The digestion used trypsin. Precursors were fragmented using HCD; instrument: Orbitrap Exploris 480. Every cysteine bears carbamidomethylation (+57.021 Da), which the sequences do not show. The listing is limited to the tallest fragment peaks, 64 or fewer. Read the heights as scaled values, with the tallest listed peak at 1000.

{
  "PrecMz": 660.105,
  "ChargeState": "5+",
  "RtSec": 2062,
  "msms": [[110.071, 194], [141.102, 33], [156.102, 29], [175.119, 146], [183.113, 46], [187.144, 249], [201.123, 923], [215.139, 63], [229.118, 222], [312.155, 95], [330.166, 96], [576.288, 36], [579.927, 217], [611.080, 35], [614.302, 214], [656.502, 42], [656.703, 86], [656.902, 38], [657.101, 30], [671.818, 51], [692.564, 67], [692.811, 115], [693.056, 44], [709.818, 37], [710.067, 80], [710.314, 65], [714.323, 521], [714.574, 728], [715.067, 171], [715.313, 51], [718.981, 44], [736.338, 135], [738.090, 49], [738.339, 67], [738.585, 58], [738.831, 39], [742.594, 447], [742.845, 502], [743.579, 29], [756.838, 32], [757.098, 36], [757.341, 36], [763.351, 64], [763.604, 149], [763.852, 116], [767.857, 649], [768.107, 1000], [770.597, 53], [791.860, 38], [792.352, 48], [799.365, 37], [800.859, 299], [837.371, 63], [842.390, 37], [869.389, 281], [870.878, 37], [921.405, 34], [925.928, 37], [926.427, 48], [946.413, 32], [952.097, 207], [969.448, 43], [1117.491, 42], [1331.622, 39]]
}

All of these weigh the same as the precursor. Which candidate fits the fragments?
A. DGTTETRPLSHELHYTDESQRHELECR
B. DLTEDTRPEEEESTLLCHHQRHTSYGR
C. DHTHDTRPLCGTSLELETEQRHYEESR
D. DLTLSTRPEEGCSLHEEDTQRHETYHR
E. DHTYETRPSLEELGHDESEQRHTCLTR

D

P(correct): 0.99
Matched peaks:
mz,ion
175.119,y1 +R
576.288,y4 +TYH
842.390,y6 +HE
614.302,y9^2 +TQR
671.818,y10^2 +D
736.338,y11^2 +E
800.859,y12^2 +E
869.389,y13^2 +H
579.927,y13^3
925.928,y14^2 +L
969.448,y15^2 +S
718.981,y17^3 +GC
837.371,y20^3 +PEE
952.097,y23^3 +STR
229.118,b2 +DL
330.166,b3 +T
791.860,y12-18^2
792.352,y12-17^2
312.155,b3-18
715.313,b13-17^2
201.123,a2
656.502,parent-18^5
656.703,parent-17^5
110.071,H immonium
656.902,parent-17^5 M+1
657.101,parent-17^5 M+2
926.427,y14^2 M+1